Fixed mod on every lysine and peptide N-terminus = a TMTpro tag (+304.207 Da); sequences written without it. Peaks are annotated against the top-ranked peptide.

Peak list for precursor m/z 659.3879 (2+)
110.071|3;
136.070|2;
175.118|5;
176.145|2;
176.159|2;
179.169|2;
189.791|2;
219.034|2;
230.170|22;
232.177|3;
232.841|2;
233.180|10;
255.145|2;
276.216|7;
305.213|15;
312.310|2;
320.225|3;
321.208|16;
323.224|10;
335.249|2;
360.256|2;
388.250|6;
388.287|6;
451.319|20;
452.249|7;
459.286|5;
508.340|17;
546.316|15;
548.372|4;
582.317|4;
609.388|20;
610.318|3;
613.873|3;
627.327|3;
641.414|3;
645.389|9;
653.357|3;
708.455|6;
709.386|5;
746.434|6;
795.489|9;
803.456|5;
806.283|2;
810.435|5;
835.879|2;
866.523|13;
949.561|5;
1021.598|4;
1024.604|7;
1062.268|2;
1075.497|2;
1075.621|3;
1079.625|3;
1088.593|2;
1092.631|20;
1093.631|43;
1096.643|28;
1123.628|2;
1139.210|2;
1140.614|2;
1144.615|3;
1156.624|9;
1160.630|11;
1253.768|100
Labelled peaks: 451.319: y1, 508.340: y2, 609.388: y3, 708.455: y4, 795.489: y5, 866.523: y6, 452.249: b1, 610.318: b3, 709.386: b4, 810.435: b5, 459.286: b2-CH4SO, 546.316: b3-CH4SO, 645.389: b4-CH4SO, 746.434: b5-CH4SO, 803.456: b6-CH4SO, 305.213: cleaved tag
Candidate peptides:
1. M[Oxidation]ASVTGK | 0.99
Modifications: oxidation on M1
Elemental formula: C44[13C]14H102N10[15N]4O17S
Cleavages seen: 6 of 6
From protein: Glycerol-3-phosphate dehydrogenase, mitochondrial (Gpd2, Q64521)
Residues: 511-517
Stretches of unproven order: none

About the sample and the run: In terms of species, the sample is from Mus musculus. Proteins were subjected to digestion with trypsin. Acquisition was done on Orbitrap Fusion Lumos.